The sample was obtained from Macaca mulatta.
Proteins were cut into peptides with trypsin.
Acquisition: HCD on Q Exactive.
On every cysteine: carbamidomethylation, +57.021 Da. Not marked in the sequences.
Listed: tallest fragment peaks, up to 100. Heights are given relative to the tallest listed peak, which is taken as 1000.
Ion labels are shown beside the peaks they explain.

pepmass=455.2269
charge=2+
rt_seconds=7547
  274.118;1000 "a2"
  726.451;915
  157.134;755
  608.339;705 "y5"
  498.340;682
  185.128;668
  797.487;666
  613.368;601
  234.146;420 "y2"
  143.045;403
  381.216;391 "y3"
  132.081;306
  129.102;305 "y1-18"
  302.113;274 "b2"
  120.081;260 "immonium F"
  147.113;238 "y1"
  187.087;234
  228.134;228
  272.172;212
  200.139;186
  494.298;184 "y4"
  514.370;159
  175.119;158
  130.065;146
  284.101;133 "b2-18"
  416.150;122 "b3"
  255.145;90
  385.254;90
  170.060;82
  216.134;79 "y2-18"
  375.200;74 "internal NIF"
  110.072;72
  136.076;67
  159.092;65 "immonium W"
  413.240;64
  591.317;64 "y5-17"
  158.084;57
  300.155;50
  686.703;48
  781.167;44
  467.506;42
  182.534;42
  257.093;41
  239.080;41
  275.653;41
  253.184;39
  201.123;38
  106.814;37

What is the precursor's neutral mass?
Mass (neutral) 908.439 Da, computed as (m/z − 1.00728) × 2.

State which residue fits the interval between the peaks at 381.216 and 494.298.
The gap comes to 113.082. The residue that fits is leucine or isoleucine (L/I), residue mass 113.084.

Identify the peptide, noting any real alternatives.
DWNIFSK (very high, 99%)

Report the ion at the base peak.
It is a2 at m/z 274.118: the first 2 residues (DW), charge 1+, minus CO.

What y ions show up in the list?
y1, y2, y3, y4 and y5.

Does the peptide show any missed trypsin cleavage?
No.